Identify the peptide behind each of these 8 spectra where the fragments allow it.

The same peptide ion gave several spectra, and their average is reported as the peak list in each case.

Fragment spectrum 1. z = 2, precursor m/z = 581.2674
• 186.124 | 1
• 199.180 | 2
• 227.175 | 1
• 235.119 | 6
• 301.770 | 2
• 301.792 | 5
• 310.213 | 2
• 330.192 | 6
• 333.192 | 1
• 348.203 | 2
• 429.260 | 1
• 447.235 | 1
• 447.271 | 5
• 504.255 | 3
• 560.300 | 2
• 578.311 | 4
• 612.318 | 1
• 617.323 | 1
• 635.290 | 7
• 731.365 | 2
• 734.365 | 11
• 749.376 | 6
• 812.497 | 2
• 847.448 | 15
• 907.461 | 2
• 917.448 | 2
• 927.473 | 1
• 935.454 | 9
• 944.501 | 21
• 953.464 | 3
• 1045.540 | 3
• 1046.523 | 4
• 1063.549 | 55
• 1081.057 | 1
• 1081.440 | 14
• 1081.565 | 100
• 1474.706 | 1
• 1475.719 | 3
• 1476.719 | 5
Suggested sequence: H(+79.97)PLVMGNWK
Confidence in the match: firm, 99%
Share of listed intensity explained: 19%
Bonds covered: 7 of 8
Organism: Escherichia coli
Fragment annotation: 333.192 y2, 447.235 y3, 504.255 y4, 635.290 y5, 734.365 y6, 847.448 y7, 944.501 y8, 927.473 y8-NH3

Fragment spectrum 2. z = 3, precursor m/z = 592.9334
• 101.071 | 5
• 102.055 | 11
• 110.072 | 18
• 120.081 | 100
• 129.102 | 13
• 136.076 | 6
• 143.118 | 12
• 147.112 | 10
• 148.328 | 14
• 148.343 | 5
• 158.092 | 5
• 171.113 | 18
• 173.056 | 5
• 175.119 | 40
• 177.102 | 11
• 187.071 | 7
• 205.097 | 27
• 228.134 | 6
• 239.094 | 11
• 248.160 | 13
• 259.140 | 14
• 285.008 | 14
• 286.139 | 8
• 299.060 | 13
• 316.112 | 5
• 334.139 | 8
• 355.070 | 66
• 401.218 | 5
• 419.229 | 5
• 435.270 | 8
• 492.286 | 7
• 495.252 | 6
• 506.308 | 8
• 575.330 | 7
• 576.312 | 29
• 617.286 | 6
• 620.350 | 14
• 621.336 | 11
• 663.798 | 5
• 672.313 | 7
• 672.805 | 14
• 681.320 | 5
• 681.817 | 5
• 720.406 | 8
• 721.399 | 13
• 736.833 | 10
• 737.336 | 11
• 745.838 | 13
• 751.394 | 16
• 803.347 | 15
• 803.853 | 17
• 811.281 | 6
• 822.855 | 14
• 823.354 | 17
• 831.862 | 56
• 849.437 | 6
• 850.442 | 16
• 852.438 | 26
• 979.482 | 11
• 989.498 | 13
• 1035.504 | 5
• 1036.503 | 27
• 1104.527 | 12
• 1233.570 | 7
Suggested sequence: LGDEQ(+0.98)EDHTMNAFLR
Confidence in the match: firm, 99%
Share of listed intensity explained: 39%
Bonds covered: 11 of 14
Organism: Escherichia coli
Fragment annotation: 175.119 y1, 435.270 y3, 506.308 y4, 620.350 y5, 751.394 y6, 852.438 y7, 989.498 y8, 495.252 y8(2+), 1104.527 y9, 1233.570 y10, 617.286 y10(2+), 171.113 b2, 286.139 b3, 158.092 y1-NH3, 672.805 y11-H2O(2+), 823.354 y14-H2O(2+), 143.118 a2, 173.056 int. GD, 102.055 imm E, 110.072 imm H, 120.081 imm F

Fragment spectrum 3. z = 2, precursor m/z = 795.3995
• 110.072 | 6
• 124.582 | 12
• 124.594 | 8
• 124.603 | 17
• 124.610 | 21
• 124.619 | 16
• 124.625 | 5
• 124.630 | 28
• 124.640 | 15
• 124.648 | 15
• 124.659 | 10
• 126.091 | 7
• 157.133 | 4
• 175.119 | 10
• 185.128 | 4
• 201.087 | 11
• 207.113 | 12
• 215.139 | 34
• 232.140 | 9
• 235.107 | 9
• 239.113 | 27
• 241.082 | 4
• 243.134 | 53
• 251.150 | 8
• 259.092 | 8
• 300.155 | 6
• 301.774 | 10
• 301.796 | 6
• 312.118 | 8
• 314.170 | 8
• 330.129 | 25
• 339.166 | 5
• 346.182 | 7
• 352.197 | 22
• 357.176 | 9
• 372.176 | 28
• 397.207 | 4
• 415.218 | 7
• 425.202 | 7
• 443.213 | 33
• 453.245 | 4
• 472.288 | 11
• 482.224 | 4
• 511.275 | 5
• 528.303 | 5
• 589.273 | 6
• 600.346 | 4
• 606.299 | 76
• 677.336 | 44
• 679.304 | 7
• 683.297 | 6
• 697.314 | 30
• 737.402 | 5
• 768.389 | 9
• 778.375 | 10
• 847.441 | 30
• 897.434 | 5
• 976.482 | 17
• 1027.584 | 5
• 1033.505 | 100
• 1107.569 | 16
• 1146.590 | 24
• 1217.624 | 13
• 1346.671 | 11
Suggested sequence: IEEALGEK(+43.01)APYNGR
Confidence in the match: firm, 99%
Share of listed intensity explained: 37%
Bonds covered: 8 of 13
Organism: Escherichia coli
Fragment annotation: 175.119 y1, 232.140 y2, 346.182 y3, 606.299 y5, 677.336 y6, 243.134 b2, 372.176 b3, 443.213 b4, 589.273 y5-NH3, 425.202 b4-H2O, 215.139 a2, 415.218 a4, 300.155 int. LGE, 312.118 int. EEA-H2O, 314.170 int. EAL, 330.129 int. EEA

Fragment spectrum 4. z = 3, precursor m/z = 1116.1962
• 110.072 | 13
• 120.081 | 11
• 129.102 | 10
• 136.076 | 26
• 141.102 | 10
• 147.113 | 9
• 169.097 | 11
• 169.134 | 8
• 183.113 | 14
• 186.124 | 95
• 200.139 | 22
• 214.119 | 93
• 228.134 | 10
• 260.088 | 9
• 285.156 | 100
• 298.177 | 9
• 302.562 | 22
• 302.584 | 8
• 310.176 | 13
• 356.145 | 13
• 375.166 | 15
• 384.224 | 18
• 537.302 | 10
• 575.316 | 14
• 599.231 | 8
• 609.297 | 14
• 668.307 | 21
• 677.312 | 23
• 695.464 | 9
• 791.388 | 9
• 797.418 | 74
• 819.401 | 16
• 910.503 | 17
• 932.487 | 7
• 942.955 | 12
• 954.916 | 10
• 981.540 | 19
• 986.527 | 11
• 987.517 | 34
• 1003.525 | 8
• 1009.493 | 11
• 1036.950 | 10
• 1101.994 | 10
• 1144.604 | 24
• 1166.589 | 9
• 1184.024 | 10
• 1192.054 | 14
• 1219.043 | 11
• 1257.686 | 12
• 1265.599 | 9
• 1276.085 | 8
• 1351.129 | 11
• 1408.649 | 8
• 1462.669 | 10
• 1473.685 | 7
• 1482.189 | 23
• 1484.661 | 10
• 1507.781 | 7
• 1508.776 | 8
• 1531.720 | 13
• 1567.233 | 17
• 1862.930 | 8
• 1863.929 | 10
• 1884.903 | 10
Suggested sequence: NVAVFDTAFHQTMPEESYLYALPYNLYK with a sodium ion in place of a proton (+21.982 Da) (unlocalised)
Confidence in the match: firm, 99%
Organism: Escherichia coli
Fragment annotation: 147.113 y1, 310.176 y2, 537.302 y4, 797.418 y6, 910.503 y7, 981.540 y8, 1144.604 y9, 1257.686 y10, 1507.781 y12, 1862.930 y15, 1408.649 y23(2+), 1482.189 y24(2+), 1531.720 y25(2+), 1567.233 y26(2+), 214.119 b2, 285.156 b3, 384.224 b4, 668.307 b6, 677.312 b12(2+), 1484.661 b13, 1101.994 b19(2+), 1219.043 b21(2+), 1462.669 b25(2+), 129.102 y1-H2O, 954.916 b17-H2O(2+), 186.124 a2, 200.139 int. NL-CO, 228.134 int. NL, 356.145 int. PEE, 375.166 int. PYN, 110.072 imm H, 120.081 imm F, 136.076 imm Y, 1508.776 y12 iso1, 1863.929 y15 iso1

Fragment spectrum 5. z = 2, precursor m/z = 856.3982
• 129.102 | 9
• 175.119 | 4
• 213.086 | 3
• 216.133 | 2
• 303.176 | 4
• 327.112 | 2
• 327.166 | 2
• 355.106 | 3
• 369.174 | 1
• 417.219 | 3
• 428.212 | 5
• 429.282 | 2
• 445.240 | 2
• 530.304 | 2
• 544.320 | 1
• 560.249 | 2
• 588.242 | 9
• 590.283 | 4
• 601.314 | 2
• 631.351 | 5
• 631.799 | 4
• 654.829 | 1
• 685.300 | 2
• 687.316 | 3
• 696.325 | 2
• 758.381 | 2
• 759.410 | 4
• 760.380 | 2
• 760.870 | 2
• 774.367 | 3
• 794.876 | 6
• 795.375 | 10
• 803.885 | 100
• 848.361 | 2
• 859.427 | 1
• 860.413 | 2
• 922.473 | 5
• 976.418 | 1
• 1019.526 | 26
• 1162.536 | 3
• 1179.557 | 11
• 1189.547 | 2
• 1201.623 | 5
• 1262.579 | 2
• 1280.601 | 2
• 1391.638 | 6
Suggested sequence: SKEM(+57.02)C(+57.02)PYQTLNQR
Confidence in the match: firm, 98%
Share of listed intensity explained: 27%
Bonds covered: 10 of 12
Organism: Escherichia coli
Fragment annotation: 175.119 y1, 303.176 y2, 417.219 y3, 530.304 y4, 631.351 y5, 759.410 y6, 922.473 y7, 1019.526 y8, 1179.557 y9, 590.283 y9(2+), 216.133 b2, 1162.536 y9-NH3, 327.166 b3-H2O

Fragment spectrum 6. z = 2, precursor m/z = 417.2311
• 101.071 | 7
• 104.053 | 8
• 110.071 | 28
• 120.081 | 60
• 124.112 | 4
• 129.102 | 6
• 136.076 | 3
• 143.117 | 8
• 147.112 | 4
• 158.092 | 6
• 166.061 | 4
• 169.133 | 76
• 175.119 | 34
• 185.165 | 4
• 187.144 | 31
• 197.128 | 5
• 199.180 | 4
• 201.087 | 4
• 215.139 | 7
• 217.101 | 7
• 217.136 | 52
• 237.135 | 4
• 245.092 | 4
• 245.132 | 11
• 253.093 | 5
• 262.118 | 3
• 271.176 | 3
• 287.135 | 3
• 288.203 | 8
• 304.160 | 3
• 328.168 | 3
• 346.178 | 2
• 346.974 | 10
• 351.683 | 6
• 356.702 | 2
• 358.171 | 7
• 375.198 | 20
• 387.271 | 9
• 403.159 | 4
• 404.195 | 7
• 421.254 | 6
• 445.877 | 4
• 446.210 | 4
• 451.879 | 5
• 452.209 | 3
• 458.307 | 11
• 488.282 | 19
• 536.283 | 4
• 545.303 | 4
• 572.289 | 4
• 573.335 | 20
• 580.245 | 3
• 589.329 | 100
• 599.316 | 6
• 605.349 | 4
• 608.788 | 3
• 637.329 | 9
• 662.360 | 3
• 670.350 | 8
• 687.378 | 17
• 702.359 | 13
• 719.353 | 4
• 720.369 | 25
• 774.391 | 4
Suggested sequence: LMTIAER
Confidence in the match: tentative, 50%
Runners-up: IMTIAER, tentative, 50%
These differ only by I and L, which have the same mass.
Fragment annotation for the leading candidate: 175.119 y1, 304.160 y2, 375.198 y3, 488.282 y4, 589.329 y5, 720.369 y6, 245.132 b2, 346.178 b3, 158.092 y1-NH3, 287.135 y2-NH3, 358.171 y3-NH3, 702.359 y6-H2O, 351.683 y6-H2O(2+), 328.168 b3-H2O, 217.136 a2, 187.144 int. TI-CO, 197.128 int. TI-H2O, 201.087 int. AE, 215.139 int. TI, 104.053 imm M

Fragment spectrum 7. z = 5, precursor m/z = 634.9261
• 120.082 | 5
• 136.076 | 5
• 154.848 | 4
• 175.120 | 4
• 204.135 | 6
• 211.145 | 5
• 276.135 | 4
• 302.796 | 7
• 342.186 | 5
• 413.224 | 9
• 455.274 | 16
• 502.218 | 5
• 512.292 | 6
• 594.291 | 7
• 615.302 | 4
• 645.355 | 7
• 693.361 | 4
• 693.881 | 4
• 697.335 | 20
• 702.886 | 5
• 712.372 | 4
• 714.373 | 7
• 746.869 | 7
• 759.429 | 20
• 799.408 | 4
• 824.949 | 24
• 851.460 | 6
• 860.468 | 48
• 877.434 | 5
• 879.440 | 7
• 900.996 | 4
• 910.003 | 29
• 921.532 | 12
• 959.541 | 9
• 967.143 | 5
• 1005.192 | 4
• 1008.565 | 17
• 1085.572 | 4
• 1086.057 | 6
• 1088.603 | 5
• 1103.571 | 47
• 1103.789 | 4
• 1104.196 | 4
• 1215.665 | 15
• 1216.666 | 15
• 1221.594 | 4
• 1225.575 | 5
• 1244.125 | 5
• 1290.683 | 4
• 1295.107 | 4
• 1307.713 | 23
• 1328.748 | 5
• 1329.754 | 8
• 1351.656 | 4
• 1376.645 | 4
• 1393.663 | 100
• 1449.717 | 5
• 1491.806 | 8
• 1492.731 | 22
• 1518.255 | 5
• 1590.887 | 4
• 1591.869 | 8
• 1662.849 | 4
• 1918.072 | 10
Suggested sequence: AVQPGAQISPTTPLM(+15.99)AVVPATNMWVDANFK
Confidence in the match: tentative, 60%
Fragment annotation: 594.291 y5, 693.361 y6, 879.440 y7, 1225.575 y10, 1393.663 y12, 697.335 y12(2+), 1492.731 y13, 746.869 y13(2+), 1662.849 y15, 1376.645 y12-NH3, 120.082 imm F

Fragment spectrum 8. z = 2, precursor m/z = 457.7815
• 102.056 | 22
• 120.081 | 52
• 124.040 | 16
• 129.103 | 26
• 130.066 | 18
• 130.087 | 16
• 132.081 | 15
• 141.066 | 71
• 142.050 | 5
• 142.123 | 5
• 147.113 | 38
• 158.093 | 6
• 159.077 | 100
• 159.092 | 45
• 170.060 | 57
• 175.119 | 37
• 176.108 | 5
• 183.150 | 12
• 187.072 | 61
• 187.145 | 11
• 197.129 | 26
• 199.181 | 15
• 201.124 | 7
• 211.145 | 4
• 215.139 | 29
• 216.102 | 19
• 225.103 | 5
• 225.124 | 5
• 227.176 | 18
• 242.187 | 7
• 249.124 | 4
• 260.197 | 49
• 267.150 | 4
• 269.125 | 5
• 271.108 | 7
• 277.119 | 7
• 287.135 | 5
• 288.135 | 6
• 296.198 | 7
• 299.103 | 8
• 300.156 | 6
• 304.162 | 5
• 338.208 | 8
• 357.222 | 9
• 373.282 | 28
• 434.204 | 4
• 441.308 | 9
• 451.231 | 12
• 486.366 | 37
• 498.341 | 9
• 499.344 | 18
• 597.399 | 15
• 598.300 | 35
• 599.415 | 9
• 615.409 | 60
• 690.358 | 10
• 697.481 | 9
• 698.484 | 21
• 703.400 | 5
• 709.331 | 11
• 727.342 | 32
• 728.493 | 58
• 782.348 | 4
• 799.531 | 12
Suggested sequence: GEIELLLK
Confidence in the match: firm, 99%
Share of listed intensity explained: 41%
Bonds covered: 6 of 7
Fragment annotation: 147.113 y1, 260.197 y2, 373.282 y3, 486.366 y4, 615.409 y5, 728.493 y6, 187.072 b2, 300.156 b3, 129.103 y1-H2O, 130.087 y1-NH3, 242.187 y2-H2O, 597.399 y5-H2O, 159.077 a2, 102.056 imm E

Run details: Source species: Escherichia coli. Method used for fragmentation: HCD.